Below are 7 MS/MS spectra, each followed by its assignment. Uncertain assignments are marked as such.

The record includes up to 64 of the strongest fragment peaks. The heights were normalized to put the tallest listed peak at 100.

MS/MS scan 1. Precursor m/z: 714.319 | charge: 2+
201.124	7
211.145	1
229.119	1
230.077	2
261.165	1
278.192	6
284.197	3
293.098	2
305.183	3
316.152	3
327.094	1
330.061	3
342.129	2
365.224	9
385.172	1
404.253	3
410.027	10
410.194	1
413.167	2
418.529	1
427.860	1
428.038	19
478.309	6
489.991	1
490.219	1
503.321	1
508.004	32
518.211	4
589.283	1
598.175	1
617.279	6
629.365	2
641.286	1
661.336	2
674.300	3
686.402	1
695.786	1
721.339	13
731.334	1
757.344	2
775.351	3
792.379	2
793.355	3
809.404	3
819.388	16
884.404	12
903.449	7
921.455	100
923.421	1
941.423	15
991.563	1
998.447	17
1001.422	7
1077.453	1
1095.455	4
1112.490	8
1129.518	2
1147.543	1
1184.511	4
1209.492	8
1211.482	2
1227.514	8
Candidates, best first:
- SLDNGGYY[Phospho]ISPR[Label:13C(6)] (high, 95%)
Cleavages seen: 9 of 11 | Organism: Homo sapiens
Fragment ions:
201.124	7	b2
211.145	1	n/a
229.119	1	n/a
230.077	2	n/a
261.165	1	y2-NH3
278.192	6	y2
284.197	3	n/a
293.098	2	n/a
305.183	3	n/a
316.152	3	b3
327.094	1	n/a
330.061	3	n/a
342.129	2	n/a
365.224	9	y3
385.172	1	n/a
404.253	3	n/a
410.027	10	n/a
410.194	1	n/a
413.167	2	b4-NH3
418.529	1	n/a
427.860	1	n/a
428.038	19	n/a
478.309	6	y4
489.991	1	n/a
490.219	1	n/a
503.321	1	n/a
508.004	32	n/a
518.211	4	n/a
589.283	1	n/a
598.175	1	n/a
617.279	6	n/a
629.365	2	n/a
641.286	1	n/a
661.336	2	n/a
674.300	3	n/a
686.402	1	n/a
695.786	1	n/a
721.339	13	y5
731.334	1	n/a
757.344	2	n/a
775.351	3	n/a
792.379	2	n/a
793.355	3	n/a
809.404	3	n/a
819.388	16	n/a
884.404	12	y6
903.449	7	n/a
921.455	100	n/a
923.421	1	y7-H2O
941.423	15	y7
991.563	1	n/a
998.447	17	y8
1001.422	7	n/a
1077.453	1	n/a
1095.455	4	y9-NH3
1112.490	8	y9
1129.518	2	n/a
1147.543	1	n/a
1184.511	4	n/a
1209.492	8	n/a
1211.482	2	n/a
1227.514	8	y10

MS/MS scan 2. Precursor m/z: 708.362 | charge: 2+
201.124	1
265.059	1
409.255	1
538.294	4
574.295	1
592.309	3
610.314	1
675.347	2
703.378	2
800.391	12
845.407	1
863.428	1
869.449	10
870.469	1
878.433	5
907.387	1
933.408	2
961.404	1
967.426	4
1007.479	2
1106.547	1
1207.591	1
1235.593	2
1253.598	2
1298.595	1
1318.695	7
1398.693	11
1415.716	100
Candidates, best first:
- R[Label:13C(6)]AGELTEDEVER[Label:13C(6)] (high, 90%)
Cleavages seen: 5 of 11 | Organism: Homo sapiens
Fragment ions:
201.124	1	n/a
265.059	1	n/a
409.255	1	y3
538.294	4	y4
574.295	1	n/a
592.309	3	n/a
610.314	1	n/a
675.347	2	n/a
703.378	2	n/a
800.391	12	n/a
845.407	1	n/a
863.428	1	n/a
869.449	10	n/a
870.469	1	n/a
878.433	5	b8
907.387	1	n/a
933.408	2	n/a
961.404	1	n/a
967.426	4	n/a
1007.479	2	b9
1106.547	1	b10
1207.591	1	a11
1235.593	2	b11
1253.598	2	y11
1298.595	1	n/a
1318.695	7	n/a
1398.693	11	n/a
1415.716	100	precursor

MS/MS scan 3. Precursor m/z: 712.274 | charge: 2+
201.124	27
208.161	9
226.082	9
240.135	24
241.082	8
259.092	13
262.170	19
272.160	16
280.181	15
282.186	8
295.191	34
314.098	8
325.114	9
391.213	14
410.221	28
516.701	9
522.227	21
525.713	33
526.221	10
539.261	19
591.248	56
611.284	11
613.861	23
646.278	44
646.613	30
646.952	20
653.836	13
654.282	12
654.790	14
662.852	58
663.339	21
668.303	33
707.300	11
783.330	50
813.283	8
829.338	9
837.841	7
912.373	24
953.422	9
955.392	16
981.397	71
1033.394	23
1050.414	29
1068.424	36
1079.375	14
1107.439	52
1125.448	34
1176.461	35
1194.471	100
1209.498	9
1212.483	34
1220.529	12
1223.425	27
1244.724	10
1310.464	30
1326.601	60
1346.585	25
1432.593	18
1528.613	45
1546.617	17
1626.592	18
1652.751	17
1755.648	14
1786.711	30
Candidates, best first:
- LSGSS[Phospho]EDEEDSGK[Label:2H(4)] (very high, 99%)
Cleavages seen: 10 of 12 | Organism: Homo sapiens
Fragment ions:
201.124	27	b2
208.161	9	y2
226.082	9	n/a
240.135	24	b3-H2O
241.082	8	n/a
259.092	13	n/a
262.170	19	n/a
272.160	16	n/a
280.181	15	n/a
282.186	8	n/a
295.191	34	y3
314.098	8	n/a
325.114	9	n/a
391.213	14	n/a
410.221	28	y4
516.701	9	n/a
522.227	21	n/a
525.713	33	n/a
526.221	10	n/a
539.261	19	y5
591.248	56	n/a
611.284	11	n/a
613.861	23	n/a
646.278	44	n/a
646.613	30	n/a
646.952	20	n/a
653.836	13	n/a
654.282	12	n/a
654.790	14	n/a
662.852	58	n/a
663.339	21	n/a
668.303	33	y6
707.300	11	n/a
783.330	50	y7
813.283	8	n/a
829.338	9	n/a
837.841	7	n/a
912.373	24	y8
953.422	9	n/a
955.392	16	n/a
981.397	71	y9-H3PO4
1033.394	23	n/a
1050.414	29	n/a
1068.424	36	y10-H3PO4
1079.375	14	y9
1107.439	52	n/a
1125.448	34	y11-H3PO4
1176.461	35	n/a
1194.471	100	n/a
1209.498	9	n/a
1212.483	34	y12-H3PO4
1220.529	12	n/a
1223.425	27	y11
1244.724	10	n/a
1310.464	30	y12
1326.601	60	n/a
1346.585	25	n/a
1432.593	18	n/a
1528.613	45	n/a
1546.617	17	n/a
1626.592	18	n/a
1652.751	17	n/a
1755.648	14	n/a
1786.711	30	n/a

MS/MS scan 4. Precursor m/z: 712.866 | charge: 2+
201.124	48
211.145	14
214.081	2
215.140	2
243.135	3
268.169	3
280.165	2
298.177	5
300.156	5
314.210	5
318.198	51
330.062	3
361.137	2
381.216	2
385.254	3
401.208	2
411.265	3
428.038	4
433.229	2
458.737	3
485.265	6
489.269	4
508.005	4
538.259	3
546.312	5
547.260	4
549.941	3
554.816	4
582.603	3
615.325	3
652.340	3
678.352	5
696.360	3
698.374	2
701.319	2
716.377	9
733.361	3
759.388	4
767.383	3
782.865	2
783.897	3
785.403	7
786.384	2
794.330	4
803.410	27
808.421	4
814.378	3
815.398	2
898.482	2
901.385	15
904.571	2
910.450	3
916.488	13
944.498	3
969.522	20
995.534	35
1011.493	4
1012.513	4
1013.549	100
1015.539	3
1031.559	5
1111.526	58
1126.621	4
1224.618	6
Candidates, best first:
- SLLPLSTS[Phospho]LDHR[Label:13C(6)] (moderate, 80%)
- SLLPLST[Phospho]SLDHR[Label:13C(6)] (very low, 15%)
Same sequence; the site is what is uncertain.
Organism: Homo sapiens
Fragment ions for the first candidate:
201.124	48	b2
211.145	14	int(LP)
214.081	2	n/a
215.140	2	n/a
243.135	3	n/a
268.169	3	n/a
280.165	2	int(PLS-H2O)
298.177	5	int(PLS)
300.156	5	n/a
314.210	5	b3
318.198	51	y2
330.062	3	n/a
361.137	2	n/a
381.216	2	n/a
385.254	3	n/a
401.208	2	n/a
411.265	3	b4
428.038	4	n/a
433.229	2	y3
458.737	3	n/a
485.265	6	n/a
489.269	4	n/a
508.005	4	n/a
538.259	3	n/a
546.312	5	y4
547.260	4	y9-H2O++
549.941	3	n/a
554.816	4	n/a
582.603	3	n/a
615.325	3	y5-H3PO4
652.340	3	n/a
678.352	5	n/a
696.360	3	n/a
698.374	2	n/a
701.319	2	n/a
716.377	9	y6-H3PO4
733.361	3	n/a
759.388	4	n/a
767.383	3	n/a
782.865	2	n/a
783.897	3	n/a
785.403	7	n/a
786.384	2	n/a
794.330	4	n/a
803.410	27	y7-H3PO4
808.421	4	n/a
814.378	3	y6
815.398	2	n/a
898.482	2	n/a
901.385	15	y7
904.571	2	n/a
910.450	3	n/a
916.488	13	y8-H3PO4
944.498	3	n/a
969.522	20	n/a
995.534	35	n/a
1011.493	4	n/a
1012.513	4	n/a
1013.549	100	y9-H3PO4
1015.539	3	n/a
1031.559	5	n/a
1111.526	58	y9
1126.621	4	y10-H3PO4
1224.618	6	y10

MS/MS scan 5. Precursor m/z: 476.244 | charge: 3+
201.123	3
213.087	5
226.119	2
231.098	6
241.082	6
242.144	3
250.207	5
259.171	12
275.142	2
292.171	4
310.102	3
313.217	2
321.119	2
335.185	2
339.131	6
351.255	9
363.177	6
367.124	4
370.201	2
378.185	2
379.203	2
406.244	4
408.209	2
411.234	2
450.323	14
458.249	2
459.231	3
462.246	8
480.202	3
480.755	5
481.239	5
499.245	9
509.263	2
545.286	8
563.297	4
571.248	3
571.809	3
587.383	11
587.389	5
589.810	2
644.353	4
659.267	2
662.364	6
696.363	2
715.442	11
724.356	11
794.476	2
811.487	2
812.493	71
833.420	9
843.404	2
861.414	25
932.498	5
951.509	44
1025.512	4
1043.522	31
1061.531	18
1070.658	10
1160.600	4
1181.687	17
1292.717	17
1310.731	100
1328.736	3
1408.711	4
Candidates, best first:
- EES[Phospho]GK[Label:2H(4)]PGAHVTVK[Label:2H(4)] (very high, 99%)
Cleavages seen: 6 of 12 | Organism: Homo sapiens
Fragment ions:
201.123	3	n/a
213.087	5	n/a
226.119	2	int(PGA)
231.098	6	a2
241.082	6	b2-H2O
242.144	3	n/a
250.207	5	y2
259.171	12	n/a
275.142	2	n/a
292.171	4	n/a
310.102	3	n/a
313.217	2	n/a
321.119	2	n/a
335.185	2	n/a
339.131	6	n/a
351.255	9	y3
363.177	6	int(PGAH)
367.124	4	n/a
370.201	2	n/a
378.185	2	n/a
379.203	2	n/a
406.244	4	n/a
408.209	2	n/a
411.234	2	n/a
450.323	14	y4
458.249	2	n/a
459.231	3	n/a
462.246	8	int(PGAHV)
480.202	3	b9-H2O++
480.755	5	n/a
481.239	5	n/a
499.245	9	n/a
509.263	2	n/a
545.286	8	n/a
563.297	4	int(PGAHVT)
571.248	3	n/a
571.809	3	n/a
587.383	11	y5
587.389	5	n/a
589.810	2	b12-H3PO4++
644.353	4	n/a
659.267	2	n/a
662.364	6	n/a
696.363	2	n/a
715.442	11	y7
724.356	11	n/a
794.476	2	y8-H2O
811.487	2	n/a
812.493	71	y8
833.420	9	n/a
843.404	2	n/a
861.414	25	n/a
932.498	5	n/a
951.509	44	n/a
1025.512	4	n/a
1043.522	31	n/a
1061.531	18	n/a
1070.658	10	y11-H3PO4
1160.600	4	n/a
1181.687	17	n/a
1292.717	17	n/a
1310.731	100	n/a
1328.736	3	n/a
1408.711	4	n/a

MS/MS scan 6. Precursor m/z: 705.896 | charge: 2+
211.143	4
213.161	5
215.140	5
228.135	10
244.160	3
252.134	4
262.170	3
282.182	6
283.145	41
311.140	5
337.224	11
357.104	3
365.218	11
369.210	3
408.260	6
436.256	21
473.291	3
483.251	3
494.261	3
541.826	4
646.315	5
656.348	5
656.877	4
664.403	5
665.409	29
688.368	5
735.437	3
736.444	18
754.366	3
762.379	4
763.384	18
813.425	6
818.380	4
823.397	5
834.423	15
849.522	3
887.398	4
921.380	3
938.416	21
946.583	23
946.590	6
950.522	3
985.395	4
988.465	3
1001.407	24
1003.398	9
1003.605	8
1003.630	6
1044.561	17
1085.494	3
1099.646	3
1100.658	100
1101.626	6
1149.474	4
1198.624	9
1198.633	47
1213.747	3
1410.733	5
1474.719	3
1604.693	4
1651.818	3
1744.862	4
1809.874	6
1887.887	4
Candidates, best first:
- VLPGPIAPESS[Phospho]K[Label:2H(4)]K[Label:2H(4)] (low, 50%)
- VLPGPIAPES[Phospho]SK[Label:2H(4)]K[Label:2H(4)] (low, 50%)
Same sequence; the site is what is uncertain.
Organism: Homo sapiens
Fragment ions for the first candidate:
211.143	4	int(LP)
213.161	5	b2
215.140	5	n/a
228.135	10	n/a
244.160	3	n/a
252.134	4	int(PGP)
262.170	3	n/a
282.182	6	int(PIA)
283.145	41	n/a
311.140	5	n/a
337.224	11	n/a
357.104	3	n/a
365.218	11	int(LPGP)
369.210	3	n/a
408.260	6	n/a
436.256	21	int(PGPIA)
473.291	3	n/a
483.251	3	n/a
494.261	3	n/a
541.826	4	n/a
646.315	5	n/a
656.348	5	n/a
656.877	4	n/a
664.403	5	n/a
665.409	29	y6-H3PO4
688.368	5	n/a
735.437	3	n/a
736.444	18	y7-H3PO4
754.366	3	n/a
762.379	4	n/a
763.384	18	y6
813.425	6	n/a
818.380	4	n/a
823.397	5	n/a
834.423	15	y7
849.522	3	y8-H3PO4
887.398	4	n/a
921.380	3	n/a
938.416	21	n/a
946.583	23	y9-H3PO4
946.590	6	n/a
950.522	3	n/a
985.395	4	n/a
988.465	3	n/a
1001.407	24	n/a
1003.398	9	n/a
1003.605	8	y10-H3PO4
1003.630	6	n/a
1044.561	17	y9
1085.494	3	n/a
1099.646	3	n/a
1100.658	100	y11-H3PO4
1101.626	6	n/a
1149.474	4	n/a
1198.624	9	n/a
1198.633	47	y11
1213.747	3	y12-H3PO4
1410.733	5	n/a
1474.719	3	n/a
1604.693	4	n/a
1651.818	3	n/a
1744.862	4	n/a
1809.874	6	n/a
1887.887	4	n/a

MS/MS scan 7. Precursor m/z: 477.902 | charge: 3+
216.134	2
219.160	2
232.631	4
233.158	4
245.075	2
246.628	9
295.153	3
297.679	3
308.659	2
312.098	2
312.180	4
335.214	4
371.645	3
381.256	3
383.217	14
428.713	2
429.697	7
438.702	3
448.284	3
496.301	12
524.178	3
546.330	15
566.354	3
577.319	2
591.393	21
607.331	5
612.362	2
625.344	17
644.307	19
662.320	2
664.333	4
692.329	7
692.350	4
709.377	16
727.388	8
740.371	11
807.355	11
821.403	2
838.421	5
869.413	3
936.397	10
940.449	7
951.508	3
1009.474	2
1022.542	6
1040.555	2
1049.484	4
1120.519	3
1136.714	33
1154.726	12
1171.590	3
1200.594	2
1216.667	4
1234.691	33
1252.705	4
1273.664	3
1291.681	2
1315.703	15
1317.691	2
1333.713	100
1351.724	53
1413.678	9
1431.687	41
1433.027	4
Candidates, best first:
- R[Label:13C(6)]R[Label:13C(6)]S[Phospho]AEDELAMR[Label:13C(6)] (very high, 99%)
Cleavages seen: 7 of 10 | Organism: Homo sapiens
Fragment ions:
216.134	2	n/a
219.160	2	n/a
232.631	4	n/a
233.158	4	b4-H3PO4++
245.075	2	n/a
246.628	9	b3++
295.153	3	y2-NH3
297.679	3	b5-H3PO4++
308.659	2	n/a
312.098	2	n/a
312.180	4	y2
335.214	4	n/a
371.645	3	n/a
381.256	3	n/a
383.217	14	y3
428.713	2	n/a
429.697	7	n/a
438.702	3	n/a
448.284	3	n/a
496.301	12	y4
524.178	3	n/a
546.330	15	n/a
566.354	3	n/a
577.319	2	n/a
591.393	21	n/a
607.331	5	y5-H2O
612.362	2	n/a
625.344	17	y5
644.307	19	n/a
662.320	2	n/a
664.333	4	a5
692.329	7	b5
692.350	4	n/a
709.377	16	b6-H3PO4
727.388	8	n/a
740.371	11	y6
807.355	11	b6
821.403	2	n/a
838.421	5	b7-H3PO4
869.413	3	y7
936.397	10	b7
940.449	7	y8
951.508	3	b8-H3PO4
1009.474	2	y9-H3PO4
1022.542	6	b9-H3PO4
1040.555	2	n/a
1049.484	4	b8
1120.519	3	b9
1136.714	33	n/a
1154.726	12	n/a
1171.590	3	y10-H3PO4
1200.594	2	n/a
1216.667	4	n/a
1234.691	33	n/a
1252.705	4	n/a
1273.664	3	n/a
1291.681	2	n/a
1315.703	15	n/a
1317.691	2	n/a
1333.713	100	n/a
1351.724	53	n/a
1413.678	9	n/a
1431.687	41	precursor
1433.027	4	n/a

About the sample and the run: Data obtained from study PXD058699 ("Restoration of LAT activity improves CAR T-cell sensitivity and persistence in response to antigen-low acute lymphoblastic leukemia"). Species of origin: Homo sapiens. Proteins were cut into peptides with trypsin. Instrument | Q Exactive HF-X. Note that fragments of known charge are reported as if singly charged.